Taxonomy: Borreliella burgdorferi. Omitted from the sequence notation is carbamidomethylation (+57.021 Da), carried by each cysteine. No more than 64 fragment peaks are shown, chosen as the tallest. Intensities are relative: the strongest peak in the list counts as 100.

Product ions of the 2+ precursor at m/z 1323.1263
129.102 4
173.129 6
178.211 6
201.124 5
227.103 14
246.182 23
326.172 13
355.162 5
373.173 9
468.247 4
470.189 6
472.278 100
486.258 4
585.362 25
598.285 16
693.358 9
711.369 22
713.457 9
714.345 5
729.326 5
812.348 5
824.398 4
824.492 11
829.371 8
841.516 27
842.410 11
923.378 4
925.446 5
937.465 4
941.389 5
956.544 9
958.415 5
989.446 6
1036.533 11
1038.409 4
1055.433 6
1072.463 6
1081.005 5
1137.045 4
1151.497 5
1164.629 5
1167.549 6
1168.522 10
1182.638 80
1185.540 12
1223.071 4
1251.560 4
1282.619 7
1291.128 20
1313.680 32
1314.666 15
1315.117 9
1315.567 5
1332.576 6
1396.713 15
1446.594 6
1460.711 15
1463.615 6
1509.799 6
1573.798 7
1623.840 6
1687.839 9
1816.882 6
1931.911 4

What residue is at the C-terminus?
Lysine, written K.

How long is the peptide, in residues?
23 residues long.

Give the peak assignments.
246.18: y2 +VK | 472.28: y4 +PE | 585.36: y5 +L | 713.46: y6 +K | 841.52: y7 +Q | 956.54: y8 +D | 1182.64: y10 +PE | 1313.68: y11 +M | 1460.71: y12 +M(ox) | 1573.80: y13 +L | 1687.84: y14 +N | 1816.88: y15 +E | 1931.91: y16 +D | 1137.05: y19 2+ +LNN | 1223.07: y21 2+ +GD | 201.12: b2 +SL | 373.17: b4 +GD | 486.26: b5 +L | 714.35: b7 +NN | 829.37: b8 +D | 958.42: b9 +E | 1072.46: b10 +N | 1185.54: b11 +L | 1332.58: b12 +M(ox) | 1463.62: b13 +M | 129.10: y1-H2O | 824.49: y7-NH3 | 1164.63: y10-H2O | 1396.71: y12-CH4SO | 1509.80: y13-CH4SO | 1623.84: y14-CH4SO | 355.16: b4-H2O | 468.25: b5-H2O | 812.35: b8-NH3 | 941.39: b9-NH3 | 1055.43: b10-NH3 | 1168.52: b11-NH3 | 1446.59: b13-NH3 | 173.13: a2 | 1291.13: precursor-CH4SO 2+ | 227.10: internal PE | 326.17: internal PEV | 470.19: internal PEDQ | 598.29: internal PEDQK | 711.37: internal PEDQKL | 1314.67: y11 isotope

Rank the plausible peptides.
SLGDLNNDENLM(ox)MPEDQKLPEVK, probability 98%

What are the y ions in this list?
y2, y4, y5, y6, y7, y8, y10, y11, y12, y13, y14, y15, y16, y19 and y21.

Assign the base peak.
m/z 472.278 is identified as y4, representing the last 4 residues (PEVK), charge 1+.